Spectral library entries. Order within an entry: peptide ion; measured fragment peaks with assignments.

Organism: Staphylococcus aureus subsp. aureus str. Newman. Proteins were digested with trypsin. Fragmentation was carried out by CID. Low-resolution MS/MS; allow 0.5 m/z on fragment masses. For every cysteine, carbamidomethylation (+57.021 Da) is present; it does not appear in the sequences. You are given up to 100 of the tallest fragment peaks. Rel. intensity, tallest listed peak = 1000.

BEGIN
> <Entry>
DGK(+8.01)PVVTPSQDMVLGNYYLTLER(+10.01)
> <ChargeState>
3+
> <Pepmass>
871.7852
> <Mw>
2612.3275
(596.39 220)
(597.37 233)
(604.24 609)
(632.35 306) <b12^2+>
(641.60 286) <y5>
(658.25 313)
(667.51 175)
(676.98 201)
(679.71 175)
(684.42 181)
(703.85 874)
(704.51 587)
(705.45 227)
(708.60 391)
(712.53 164)
(729.31 184)
(738.54 181) <b14^2+>
(742.50 244)
(755.65 161)
(757.78 177)
(759.49 197)
(766.78 299)
(769.17 206)
(772.51 186)
(794.88 265)
(795.74 223)
(803.93 344)
(804.75 479) <y6>
(809.94 746)
(810.83 350)
(814.09 252)
(814.97 250)
(815.68 281)
(817.87 214)
(819.06 180)
(823.39 312)
(833.63 187)
(836.56 322)
(838.95 281)
(840.27 219)
(841.31 352)
(843.67 243)
(845.19 520)
(846.34 204)
(847.25 184)
(849.34 407)
(850.29 400)
(851.27 358)
(853.79 707)
(854.58 356)
(855.72 207)
(859.71 554)
(862.59 316)
(905.58 161) <b17^2+>
(914.26 200)
(918.60 195)
(955.07 214) <y16^2+>
(966.38 172)
(975.57 161)
(977.44 162)
(978.36 252)
(979.38 319)
(982.80 202)
(984.80 182)
(987.07 209) <b18^2+>
(1005.62 234) <y17^2+>
(1030.85 190)
(1043.63 405) <b19^2+>
(1044.27 162)
(1045.62 458)
(1046.70 329)
(1051.67 187)
(1072.29 201)
(1081.72 364) <y8>
(1085.29 262)
(1091.95 177)
(1095.10 176)
(1100.33 267)
(1121.54 346)
(1124.12 181)
(1137.77 236)
(1138.69 1000) <y9>
(1139.80 187) <y9 13C>
(1140.85 171)
(1142.33 430)
(1144.68 380)
(1145.73 395)
(1149.61 162)
(1151.41 220)
(1157.83 407)
(1158.65 165)
(1206.79 686)
(1207.72 173)
(1214.85 326)
(1251.71 313) <y10>
(1258.90 240)
(1259.81 457)
(1268.76 203)
(1309.34 218)
(1352.87 192)
END
ID confidence: secure, 99%

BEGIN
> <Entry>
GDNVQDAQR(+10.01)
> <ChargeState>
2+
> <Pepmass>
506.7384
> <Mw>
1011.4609
(175.17 26)
(185.10 74) <y1>
(231.20 28)
(252.14 26)
(269.27 28)
(276.20 51)
(287.14 26) <b3>
(290.12 90)
(313.15 51) <y2>
(323.19 35)
(335.18 34)
(338.20 32)
(340.35 30)
(341.22 31)
(358.22 129) <a4>
(359.35 27)
(373.23 47)
(379.94 42)
(384.29 81) <y3>
(386.11 174) <b4>
(393.94 31)
(399.55 31)
(401.39 43)
(402.50 31)
(406.27 66)
(407.34 39)
(408.24 66)
(412.21 44)
(415.32 38)
(417.39 39)
(420.68 100) <y7^2+>
(422.48 28)
(426.51 27)
(428.64 32)
(429.40 28)
(432.41 56)
(433.28 29)
(434.50 44)
(438.03 59)
(439.29 41)
(440.33 33)
(441.54 39)
(442.25 69)
(443.18 31)
(446.43 37)
(447.36 45)
(448.40 35)
(449.92 69)
(452.09 31)
(452.95 37)
(454.17 62)
(454.95 30)
(455.99 44)
(456.99 61)
(458.33 41)
(460.22 53)
(461.29 166)
(462.25 109)
(463.32 61)
(464.31 60)
(467.15 28)
(468.13 33)
(468.89 33)
(470.23 66)
(471.32 76)
(474.50 45)
(475.29 52)
(476.33 65)
(477.50 36)
(478.25 86) <y8^2+>
(479.36 92)
(480.44 78)
(482.44 33)
(483.77 97)
(484.59 102)
(485.45 95)
(488.31 577)
(489.28 485)
(490.29 58)
(491.40 67)
(494.48 76)
(495.41 54)
(497.45 1000) <p-H2O^2+>
(498.22 336)
(499.35 179) <y4>
(564.39 93)
(612.31 32) <b6-NH3>
(626.35 36)
(627.31 473) <y5>
(629.35 27) <b6>
(658.20 76)
(665.43 32)
(676.26 42)
(719.39 27)
(726.44 83) <y6>
(736.40 78)
(737.46 26)
(811.42 33) <b8-NH3>
(828.41 61) <b8>
(865.55 25)
END
ID confidence: secure, 99%